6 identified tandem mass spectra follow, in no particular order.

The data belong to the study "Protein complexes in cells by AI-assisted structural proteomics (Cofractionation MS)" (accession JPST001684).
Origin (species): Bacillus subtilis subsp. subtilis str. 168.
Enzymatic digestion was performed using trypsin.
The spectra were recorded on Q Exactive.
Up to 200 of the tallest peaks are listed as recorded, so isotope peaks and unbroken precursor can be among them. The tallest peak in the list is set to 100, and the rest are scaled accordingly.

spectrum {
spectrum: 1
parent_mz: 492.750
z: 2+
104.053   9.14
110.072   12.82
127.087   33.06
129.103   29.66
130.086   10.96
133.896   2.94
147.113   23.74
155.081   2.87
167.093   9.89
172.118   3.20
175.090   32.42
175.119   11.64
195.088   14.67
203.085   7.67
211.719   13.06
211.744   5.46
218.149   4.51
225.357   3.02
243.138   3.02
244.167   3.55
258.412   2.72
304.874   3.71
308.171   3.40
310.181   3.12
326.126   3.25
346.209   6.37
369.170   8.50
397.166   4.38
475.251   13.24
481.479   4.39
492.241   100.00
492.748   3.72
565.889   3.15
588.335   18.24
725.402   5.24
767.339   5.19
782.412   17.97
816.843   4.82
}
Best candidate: AMGHIEAGAK [0.99]
Share of listed intensity explained: 53%
Observed mass: 983.485 Da
Peak annotations:
immonium M 104.053
immonium H 110.072
y1-18 129.103
y1-17 130.086
y1 147.113
int. GH-28 167.093
a2 175.090
int. GH 195.088
b2 203.085
y2 218.149
int. GHI 308.171
int. MGH 326.126
y4 346.209
a4 369.170
b4 397.166
y5 475.251
p(2+) 492.748
y6 588.335
y7 725.402
y8 782.412

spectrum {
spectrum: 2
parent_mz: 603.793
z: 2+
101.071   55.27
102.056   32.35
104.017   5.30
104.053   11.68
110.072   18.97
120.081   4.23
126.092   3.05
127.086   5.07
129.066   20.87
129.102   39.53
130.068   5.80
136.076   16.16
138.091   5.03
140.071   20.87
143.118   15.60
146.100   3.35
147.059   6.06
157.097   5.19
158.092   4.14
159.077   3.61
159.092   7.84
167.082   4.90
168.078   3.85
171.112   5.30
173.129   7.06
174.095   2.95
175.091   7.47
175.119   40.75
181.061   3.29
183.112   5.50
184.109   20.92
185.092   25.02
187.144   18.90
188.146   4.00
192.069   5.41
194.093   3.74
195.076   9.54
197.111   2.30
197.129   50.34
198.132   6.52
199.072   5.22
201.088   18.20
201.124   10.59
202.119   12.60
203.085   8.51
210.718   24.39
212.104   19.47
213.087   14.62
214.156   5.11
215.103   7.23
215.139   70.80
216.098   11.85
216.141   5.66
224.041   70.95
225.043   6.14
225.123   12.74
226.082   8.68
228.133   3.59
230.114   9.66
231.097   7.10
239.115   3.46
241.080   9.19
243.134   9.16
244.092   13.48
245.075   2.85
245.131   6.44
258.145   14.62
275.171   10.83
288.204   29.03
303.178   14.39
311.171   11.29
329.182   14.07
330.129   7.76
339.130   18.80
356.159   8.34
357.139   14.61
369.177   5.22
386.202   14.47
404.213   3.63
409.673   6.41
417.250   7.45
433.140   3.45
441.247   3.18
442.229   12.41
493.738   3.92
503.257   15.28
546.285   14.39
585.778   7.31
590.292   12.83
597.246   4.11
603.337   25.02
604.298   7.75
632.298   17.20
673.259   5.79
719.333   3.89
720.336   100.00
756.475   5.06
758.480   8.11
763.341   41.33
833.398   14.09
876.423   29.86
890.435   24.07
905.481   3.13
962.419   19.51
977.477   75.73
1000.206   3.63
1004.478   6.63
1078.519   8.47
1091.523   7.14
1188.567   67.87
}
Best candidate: QTSGIC[+71.0371]EELR [0.90]
Observed mass: 1205.571 Da
Peak annotations:
a1 101.071
immonium E 102.056
y1-17 158.092
y1 175.119
a2 202.119
b2-18 212.104
b2-17 213.087
b2 230.114
int. SGI 258.145
y2 288.204
b4-18 356.159
b4-17 357.139
y3 417.250
int. C[+71.0371]EE 433.140
y4 546.285
y5 720.336
y7 890.435
y8 977.477
y9 1078.519

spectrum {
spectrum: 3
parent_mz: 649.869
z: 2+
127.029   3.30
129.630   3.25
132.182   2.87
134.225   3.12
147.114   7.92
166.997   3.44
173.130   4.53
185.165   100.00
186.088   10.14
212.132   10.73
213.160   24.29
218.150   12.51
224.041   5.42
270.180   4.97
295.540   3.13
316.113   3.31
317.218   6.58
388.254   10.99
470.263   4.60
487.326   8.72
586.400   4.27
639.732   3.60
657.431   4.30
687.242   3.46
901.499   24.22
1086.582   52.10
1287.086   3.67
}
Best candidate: VIGQDEAVVAVAK [0.99]
Share of listed intensity explained: 83%
Observed mass: 1297.723 Da
Peak annotations:
y1 147.114
a2 185.165
int. GQ 186.088
b2 213.160
y2 218.150
b3 270.180
int. DEA 316.113
y3 317.218
y4 388.254
y5 487.326
y6 586.400
y7 657.431
y9 901.499
y11 1086.582

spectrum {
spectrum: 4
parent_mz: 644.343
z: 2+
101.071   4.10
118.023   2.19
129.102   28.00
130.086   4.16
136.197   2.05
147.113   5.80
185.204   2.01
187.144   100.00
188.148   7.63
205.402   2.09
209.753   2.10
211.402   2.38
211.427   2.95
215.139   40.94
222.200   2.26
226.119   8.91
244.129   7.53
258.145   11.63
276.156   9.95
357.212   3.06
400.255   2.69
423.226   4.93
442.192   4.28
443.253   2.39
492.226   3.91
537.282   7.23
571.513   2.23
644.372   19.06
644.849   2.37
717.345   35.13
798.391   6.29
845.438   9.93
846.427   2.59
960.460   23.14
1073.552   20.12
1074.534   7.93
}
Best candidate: TIIDKPQTDEK [0.99]
Share of listed intensity explained: 85%
Observed mass: 1286.671 Da
Peak annotations:
immonium Q 101.071
y1-18 129.102
y1-17 130.086
y1 147.113
a2 187.144
a2 M+1 188.148
b2 215.139
int. PQ 226.119
int. DK 244.129
y2-18 258.145
y2 276.156
int. IDK 357.212
y7(2+) 423.226
int. PQTD 442.192
b4 443.253
y4 492.226
y9(2+) 537.282
y6 717.345
y7 845.438
y8 960.460
y9 1073.552

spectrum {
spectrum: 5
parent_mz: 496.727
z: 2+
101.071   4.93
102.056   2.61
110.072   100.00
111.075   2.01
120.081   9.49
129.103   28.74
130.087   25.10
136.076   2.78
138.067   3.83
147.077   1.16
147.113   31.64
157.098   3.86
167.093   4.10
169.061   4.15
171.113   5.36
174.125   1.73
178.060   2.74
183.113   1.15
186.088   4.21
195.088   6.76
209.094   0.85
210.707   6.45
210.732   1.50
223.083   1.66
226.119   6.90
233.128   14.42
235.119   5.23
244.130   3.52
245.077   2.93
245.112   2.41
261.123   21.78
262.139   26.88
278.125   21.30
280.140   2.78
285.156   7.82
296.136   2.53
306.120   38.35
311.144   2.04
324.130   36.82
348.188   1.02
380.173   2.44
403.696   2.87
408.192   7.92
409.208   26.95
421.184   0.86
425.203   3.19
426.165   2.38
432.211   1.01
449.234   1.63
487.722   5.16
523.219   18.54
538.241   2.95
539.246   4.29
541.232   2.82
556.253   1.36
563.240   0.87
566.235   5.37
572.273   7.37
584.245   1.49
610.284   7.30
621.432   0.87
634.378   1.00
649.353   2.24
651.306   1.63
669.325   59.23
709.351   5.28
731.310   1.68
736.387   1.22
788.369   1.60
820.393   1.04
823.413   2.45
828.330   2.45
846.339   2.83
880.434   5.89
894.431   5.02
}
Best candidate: EGHPYFDK [0.99]
Share of listed intensity explained: 83%
Observed mass: 991.439 Da
Peak annotations:
a1 102.056
immonium H 110.072
immonium H M+1 111.075
immonium F 120.081
y1-18 129.103
y1-17 130.087
immonium Y 136.076
y1 147.113
int. GH-28 167.093
b2-18 169.061
int. GH 195.088
int. PY-28 233.128
int. HP 235.119
y2-18 244.130
y2-17 245.112
int. PY 261.123
y2 262.139
y4-17(2+) 278.125
a3 296.136
b3-18 306.120
b3 324.130
y6(2+) 403.696
int. PYF 408.192
y3 409.208
b4 421.184
int. YFD 426.165
y7(2+) 432.211
p-18(2+) 487.722
int. PYFD 523.219
a5 556.253
b5-18 566.235
y4 572.273
b5 584.245
y5-18 651.306
y5 669.325
b6 731.310
y6-18 788.369
b7-18 828.330
b7 846.339

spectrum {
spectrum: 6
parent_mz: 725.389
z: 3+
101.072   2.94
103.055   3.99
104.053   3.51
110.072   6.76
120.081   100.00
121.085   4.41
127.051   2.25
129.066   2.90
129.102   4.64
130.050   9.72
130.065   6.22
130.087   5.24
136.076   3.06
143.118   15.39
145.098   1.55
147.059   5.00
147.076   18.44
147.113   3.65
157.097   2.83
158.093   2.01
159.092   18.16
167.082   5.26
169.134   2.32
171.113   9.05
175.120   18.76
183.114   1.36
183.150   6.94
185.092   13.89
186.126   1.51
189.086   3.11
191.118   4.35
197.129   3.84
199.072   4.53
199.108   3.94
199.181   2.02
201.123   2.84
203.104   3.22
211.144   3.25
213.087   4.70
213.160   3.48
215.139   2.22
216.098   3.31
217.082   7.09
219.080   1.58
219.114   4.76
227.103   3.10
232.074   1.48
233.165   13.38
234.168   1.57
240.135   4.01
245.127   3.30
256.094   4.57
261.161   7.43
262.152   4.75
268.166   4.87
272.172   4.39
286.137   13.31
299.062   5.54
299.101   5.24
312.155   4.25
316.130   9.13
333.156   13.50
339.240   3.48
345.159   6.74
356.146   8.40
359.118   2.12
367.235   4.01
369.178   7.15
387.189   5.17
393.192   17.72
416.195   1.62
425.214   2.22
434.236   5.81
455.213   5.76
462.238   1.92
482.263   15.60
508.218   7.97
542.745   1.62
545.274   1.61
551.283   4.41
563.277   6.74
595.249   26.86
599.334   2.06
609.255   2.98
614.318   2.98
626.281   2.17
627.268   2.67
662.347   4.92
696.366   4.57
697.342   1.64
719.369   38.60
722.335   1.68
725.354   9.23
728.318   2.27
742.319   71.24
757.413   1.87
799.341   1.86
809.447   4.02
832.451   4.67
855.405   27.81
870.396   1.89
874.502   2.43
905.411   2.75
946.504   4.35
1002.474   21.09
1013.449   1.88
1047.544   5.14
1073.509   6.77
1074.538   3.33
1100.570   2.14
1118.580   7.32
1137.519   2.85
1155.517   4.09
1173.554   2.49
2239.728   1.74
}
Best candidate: GIDTIVLC[+71.0371]GIATNIGVESTAR [0.90]
Observed mass: 2173.145 Da
Peak annotations:
a2 143.118
y1-17 158.093
b2 171.113
y1 175.120
b3 286.137
int. LC[+71.0371]G 345.159
b4-18 369.178
b4 387.189
int. C[+71.0371]GIA 416.195
y4 434.236
b5-18 482.263
y5-18 545.274
y11-17(2+) 551.283
y5 563.277
b6 599.334
y6 662.347
y7 719.369
y8 832.451
y9 946.504
y10 1047.544
y11-18 1100.570
y11 1118.580